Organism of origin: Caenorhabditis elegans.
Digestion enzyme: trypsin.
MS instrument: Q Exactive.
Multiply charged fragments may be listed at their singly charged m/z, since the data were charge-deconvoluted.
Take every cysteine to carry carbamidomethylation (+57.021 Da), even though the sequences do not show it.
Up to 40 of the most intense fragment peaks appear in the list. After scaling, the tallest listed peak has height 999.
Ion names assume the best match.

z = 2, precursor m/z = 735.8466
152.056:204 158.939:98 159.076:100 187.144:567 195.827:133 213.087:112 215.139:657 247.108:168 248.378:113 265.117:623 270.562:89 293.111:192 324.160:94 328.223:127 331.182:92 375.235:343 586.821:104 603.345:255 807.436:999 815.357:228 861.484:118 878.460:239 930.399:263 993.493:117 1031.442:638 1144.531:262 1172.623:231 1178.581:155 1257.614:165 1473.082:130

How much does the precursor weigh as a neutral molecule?
Neutral mass = 2 × (m/z − 1.00728) = 1469.679 Da.

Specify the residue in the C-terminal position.
The residue is arginine (R).

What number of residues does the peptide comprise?
Its length is 13 residues.

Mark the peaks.
y7: 807.436
a2: 265.117
y3: 375.235
y5: 603.345
b2: 293.111
y11: 1178.581
y9: 993.493

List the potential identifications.
EYANDAGFLDSIR
Confidence in the match: 99%
Next best: n/a

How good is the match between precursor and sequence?
The calculated m/z equals 735.8466; accordingly, the error equals 0.0 ppm.

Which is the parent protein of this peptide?
Alpha-1,4 glucan phosphorylase (pygl-1, Q9N5U1), residues 561 to 573.